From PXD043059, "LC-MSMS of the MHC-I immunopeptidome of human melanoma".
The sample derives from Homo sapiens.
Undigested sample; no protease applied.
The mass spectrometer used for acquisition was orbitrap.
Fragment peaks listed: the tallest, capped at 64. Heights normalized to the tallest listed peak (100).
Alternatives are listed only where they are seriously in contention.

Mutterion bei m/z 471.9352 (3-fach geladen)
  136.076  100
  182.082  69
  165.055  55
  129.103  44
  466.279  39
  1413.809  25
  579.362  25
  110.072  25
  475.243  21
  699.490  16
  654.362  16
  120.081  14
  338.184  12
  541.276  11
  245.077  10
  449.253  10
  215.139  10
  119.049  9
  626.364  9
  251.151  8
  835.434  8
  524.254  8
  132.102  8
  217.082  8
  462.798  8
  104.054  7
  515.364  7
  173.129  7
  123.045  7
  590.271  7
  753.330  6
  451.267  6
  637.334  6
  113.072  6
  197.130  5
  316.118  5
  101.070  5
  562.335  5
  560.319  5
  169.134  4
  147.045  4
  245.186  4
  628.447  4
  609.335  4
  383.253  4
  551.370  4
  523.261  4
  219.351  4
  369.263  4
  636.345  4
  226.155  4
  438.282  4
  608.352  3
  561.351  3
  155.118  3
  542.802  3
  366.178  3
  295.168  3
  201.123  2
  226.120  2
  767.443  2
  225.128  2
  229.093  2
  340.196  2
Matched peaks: 182.08 = y1, 295.17 = y2, 835.43 = y7, 466.28 = b4, 579.36 = b5, 560.32 = b10++, 449.25 = b4-NH3, 225.13 = b4-NH3++, 561.35 = b5-H2O, 562.34 = b5-NH3, 451.27 = b8-NH3++, 608.35 = b11-NH3++, 438.28 = a4, 551.37 = a5, 173.13 = internal-SL-CO, 201.12 = internal-SL, 226.16 = internal-PK, 229.09 = internal-NN, 251.15 = internal-LH, 338.18 = internal-SLH, 340.20 = internal-PKN, 541.28 = internal-PKNNS, 654.36 = internal-PKNNSL, 110.07 = immonium H, 136.08 = immonium Y
Top candidate: KSLHLPKNNSLY (90%)
Chemical formula: C64H104N18O18
Error: +4.4 ppm
Matched intensity: 51%
Bonds covered: 4 of 11
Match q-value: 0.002
Organism: Homo sapiens
Residues the ladder does not order: K1-H4, P6-S10